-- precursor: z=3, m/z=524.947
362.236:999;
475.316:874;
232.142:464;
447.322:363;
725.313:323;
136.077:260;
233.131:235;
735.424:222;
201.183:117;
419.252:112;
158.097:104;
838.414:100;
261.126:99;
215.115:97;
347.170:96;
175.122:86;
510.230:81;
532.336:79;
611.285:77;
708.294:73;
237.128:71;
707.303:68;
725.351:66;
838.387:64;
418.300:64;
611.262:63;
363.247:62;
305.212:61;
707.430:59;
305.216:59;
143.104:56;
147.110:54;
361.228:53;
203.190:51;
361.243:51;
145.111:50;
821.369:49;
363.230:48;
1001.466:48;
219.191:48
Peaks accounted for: {"y1 +R": 175.122, "y2 +G": 232.142, "y3 +D": 347.170, "y4 +Y": 510.230, "y5 +T": 611.285, "y6 +N": 725.313, "y7 +L": 838.414, "y8 +Y": 1001.466, "b1 +[iTRAQ8plex]-G": 362.236, "b2 +I": 475.316, "b4 +PY": 735.424, "y2-NH3": 215.115, "y6-H2O": 707.303, "y6-NH3": 708.294, "y7-NH3": 821.369, "a2": 447.322, "int(PY-CO)": 233.131, "int(PY)": 261.126, "imm Y": 136.077, "intact tag": 305.212}
Possible peptides:
  [iTRAQ8plex]-GIPYLNTYDGR - 0.99
Modifications: an iTRAQ 8-plex tag on the N-terminus; Calculated mass: 1571.8251 Da; Share of listed intensity explained: 78%; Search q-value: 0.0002; Protein match: 40S ribosomal protein S4 (Ahy_A07g031815, A0A444YDJ9); Residues: 135-145; Organism: Arachis hypogaea; Stretches of unproven order: none

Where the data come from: The sample under study is from Arachis hypogaea. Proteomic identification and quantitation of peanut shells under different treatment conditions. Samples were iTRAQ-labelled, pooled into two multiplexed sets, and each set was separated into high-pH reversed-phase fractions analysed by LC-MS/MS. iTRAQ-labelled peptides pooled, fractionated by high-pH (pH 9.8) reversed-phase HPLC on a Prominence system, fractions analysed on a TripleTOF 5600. Sample details: run type: fraction series; material: shell; extract: high-pH reversed-phase peptide fraction; itraq channels: mixed treatment conditions. The enzyme used for digestion was trypsin. The mass spectrometer was TripleTOF 5600.